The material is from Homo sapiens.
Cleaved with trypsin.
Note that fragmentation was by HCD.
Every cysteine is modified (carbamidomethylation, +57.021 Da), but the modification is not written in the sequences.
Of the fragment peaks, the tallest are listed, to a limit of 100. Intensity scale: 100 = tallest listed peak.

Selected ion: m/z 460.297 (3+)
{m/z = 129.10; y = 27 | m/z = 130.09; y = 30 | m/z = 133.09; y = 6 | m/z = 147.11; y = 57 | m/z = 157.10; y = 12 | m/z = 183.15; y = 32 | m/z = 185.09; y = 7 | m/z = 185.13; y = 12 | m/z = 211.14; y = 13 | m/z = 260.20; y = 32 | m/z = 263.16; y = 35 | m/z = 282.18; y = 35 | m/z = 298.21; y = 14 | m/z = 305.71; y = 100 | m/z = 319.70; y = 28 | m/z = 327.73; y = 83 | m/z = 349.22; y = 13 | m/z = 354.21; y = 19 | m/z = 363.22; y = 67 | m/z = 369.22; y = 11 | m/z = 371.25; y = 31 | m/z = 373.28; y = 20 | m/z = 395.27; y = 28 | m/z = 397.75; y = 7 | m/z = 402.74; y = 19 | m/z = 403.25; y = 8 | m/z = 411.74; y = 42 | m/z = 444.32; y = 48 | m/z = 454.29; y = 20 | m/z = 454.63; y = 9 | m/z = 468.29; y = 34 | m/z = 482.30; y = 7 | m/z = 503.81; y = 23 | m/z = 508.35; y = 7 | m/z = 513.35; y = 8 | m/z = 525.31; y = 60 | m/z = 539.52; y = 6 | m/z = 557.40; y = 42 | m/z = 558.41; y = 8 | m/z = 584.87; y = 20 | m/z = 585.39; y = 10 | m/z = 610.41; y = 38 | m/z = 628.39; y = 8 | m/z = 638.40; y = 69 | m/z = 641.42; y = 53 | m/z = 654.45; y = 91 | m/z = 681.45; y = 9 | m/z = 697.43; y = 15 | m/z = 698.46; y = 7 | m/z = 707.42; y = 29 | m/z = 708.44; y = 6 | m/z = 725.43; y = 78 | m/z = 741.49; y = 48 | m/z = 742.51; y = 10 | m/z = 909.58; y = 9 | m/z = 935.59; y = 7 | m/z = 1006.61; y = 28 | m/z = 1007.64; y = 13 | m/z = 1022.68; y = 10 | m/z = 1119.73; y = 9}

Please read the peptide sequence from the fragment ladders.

The neutral mass of the precursor (m/z 460.297, 3+) is 1377.869 Da.

Reading from the C-terminal end, the y series starts at water plus a proton (19.018):
y1 147.11: +128.09 = K
y2 260.20: +113.09 = L/I
y3 373.28: +113.08 = L/I
y4 444.32: +71.04 = A
y5 557.40: +113.08 = L/I
y6 654.45: +97.05 = P
y7 741.49: +87.04 = S
What remains between the final y ion and the whole peptide (MH+)? 637.39 = a gap (residues unknown)

The b ions, taken from the N-terminus, build up from a proton (1.007):
b2 211.14: +210.13 = a gap that may be L/I + P (this step gives no order)
b? 525.31: +314.17 = a gap that may be K + W (this step gives no order)
b? 638.40: +113.09 = L/I
b? 725.43: +87.03 = S
b? 1006.61: +281.18 = a gap (residues unknown)
From the last b ion to the whole peptide (MH+, less water): 354.26 = a gap (residues unknown)

These singly charged ions give only part of the sequence: <gap 210.13><gap 314.17>LSPLALLK. I and L are not distinguished.

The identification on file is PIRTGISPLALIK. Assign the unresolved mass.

210.13: PI, 210.137 by calculation
314.17: RTG, 314.170 by calculation
Whole peptide: calculated 1377.871 Da, measured 1377.869.

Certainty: very high
Peak annotations:
y1 147.11
y2 260.20
y3 373.28
y4 444.32
y5 557.40
y6 654.45
y6++ 327.73
y7 741.49
y7++ 371.25
y11++ 584.87
y12++ 641.42
b2 211.14
b5 525.31
b5++ 263.16
b6 638.40
b6++ 319.70
b7 725.43
b7++ 363.22
b8++ 411.74
b10 1006.61
b10++ 503.81
y1-H2O 129.10
y1-NH3 130.09
b7-H2O 707.42
b7-H2O++ 354.21
b8-H2O++ 402.74
a2 183.15
a6 610.41
a7 697.43
prec-H2O+++ 454.29
int SP-CO 157.10
int SP 185.09
int LA 185.13
int PLA 282.18
int LAL 298.21
int SPLA 369.22
int PLAL 395.27